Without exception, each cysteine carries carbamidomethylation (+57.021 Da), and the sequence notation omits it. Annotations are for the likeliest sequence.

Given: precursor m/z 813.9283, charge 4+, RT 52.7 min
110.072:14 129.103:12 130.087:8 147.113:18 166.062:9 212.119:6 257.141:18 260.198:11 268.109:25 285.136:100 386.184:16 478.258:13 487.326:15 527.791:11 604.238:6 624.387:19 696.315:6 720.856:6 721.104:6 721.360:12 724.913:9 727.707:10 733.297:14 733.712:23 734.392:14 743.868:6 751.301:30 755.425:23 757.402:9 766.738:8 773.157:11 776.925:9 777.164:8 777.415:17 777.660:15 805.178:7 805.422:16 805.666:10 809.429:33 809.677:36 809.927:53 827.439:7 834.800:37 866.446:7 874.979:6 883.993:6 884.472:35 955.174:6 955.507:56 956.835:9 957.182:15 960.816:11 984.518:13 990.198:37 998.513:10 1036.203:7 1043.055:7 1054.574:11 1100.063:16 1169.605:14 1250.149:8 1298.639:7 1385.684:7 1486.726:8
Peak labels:
* 147.113 = y1 +K
* 260.198 = y2 +L
* 487.326 = y4 +NI
* 624.387 = y5 +H
* 755.425 = y6 +M
* 884.472 = y7 +E
* 955.507 = y8 +A
* 478.258 = y8²⁺
* 1054.574 = y9 +V
* 527.791 = y9²⁺
* 1169.605 = y10 +D
* 1298.639 = y11 +E
* 1385.684 = y12 +S
* 1486.726 = y13 +T
* 743.868 = y13²⁺
* 834.800 = y21³⁺
* 990.198 = y25³⁺
* 777.164 = y26⁴⁺ +H
* 285.136 = b2 +FH
* 386.184 = b3 +T
* 751.301 = b6 +SYD
* 776.925 = b12²⁺
* 827.439 = b13²⁺ +T
* 883.993 = b14²⁺ +I
* 1100.063 = b18²⁺
* 733.712 = b18³⁺
* 766.738 = b19³⁺ +V
* 960.816 = b24³⁺
* 998.513 = b25³⁺ +I
* 1036.203 = b26³⁺ +L
* 129.103 = y1-H2O
* 130.087 = y1-NH3
* 733.297 = b6-H2O
* 874.979 = b14-H2O²⁺
* 257.141 = a2
* 809.429 = precursor-H2O⁴⁺
* 809.677 = precursor-NH3⁴⁺
* 110.072 = H immonium
* 777.415 = y26⁴⁺ M+1
* 777.660 = y26⁴⁺ M+2
* 809.927 = precursor-NH3⁴⁺ M+1
Candidate sequences: {"FHTSYDKRYIIKTITSEDVAEMHNILK": "99%"}
Modified residues: none
Error: +5.9 ppm
Matched intensity: 78%
Bonds covered: 19 of 26
From protein: Phosphatidylinositol 5-phosphate 4-kinase type-2 alpha (PIP4K2A, P48426)

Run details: The analysed material came from Homo sapiens. The enzyme used for digestion was trypsin. Which fragmentation method? HCD.